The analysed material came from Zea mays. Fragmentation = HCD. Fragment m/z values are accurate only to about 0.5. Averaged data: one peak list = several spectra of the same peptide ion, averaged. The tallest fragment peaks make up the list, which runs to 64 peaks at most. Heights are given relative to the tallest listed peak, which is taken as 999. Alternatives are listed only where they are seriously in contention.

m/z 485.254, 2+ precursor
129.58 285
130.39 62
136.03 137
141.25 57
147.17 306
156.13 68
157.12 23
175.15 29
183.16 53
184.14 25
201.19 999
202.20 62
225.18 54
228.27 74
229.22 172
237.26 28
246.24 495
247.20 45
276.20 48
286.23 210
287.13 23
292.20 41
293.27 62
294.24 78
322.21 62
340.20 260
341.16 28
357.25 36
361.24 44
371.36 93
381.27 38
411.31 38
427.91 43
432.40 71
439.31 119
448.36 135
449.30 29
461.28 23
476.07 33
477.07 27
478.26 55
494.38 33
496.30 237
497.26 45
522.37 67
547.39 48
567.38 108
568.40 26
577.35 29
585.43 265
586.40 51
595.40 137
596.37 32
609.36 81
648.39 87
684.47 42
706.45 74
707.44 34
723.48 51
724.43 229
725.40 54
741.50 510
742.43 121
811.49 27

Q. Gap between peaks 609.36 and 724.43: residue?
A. Here the gap is 115.07, a match for aspartate (D) with its residue mass of 115.03.

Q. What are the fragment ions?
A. y1+ 147.17, a2+ 201.19, y2-H2O+ 228.27, b2+ 229.22, y2+ 246.24, b3+ 286.23, y5++ 293.27, y3+ 361.24, y7++ 371.36, y4+ 448.36, y4+ iso1 449.30, a5+ 494.38, b5+ 522.37, y5-H2O+ 567.38, y5+ 585.43, y5+ iso1 586.40, b6+ 609.36, y6+ 684.47, b7-H2O+ 706.45, b7-H2O+ iso1 707.44, y7-H2O+ 723.48, b7+ 724.43, b7+ iso1 725.40, y7+ 741.50, y7+ iso1 742.43

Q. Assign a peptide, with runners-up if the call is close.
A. DIGVHSDVK
Confidence in the match: near certain
Next best: nothing close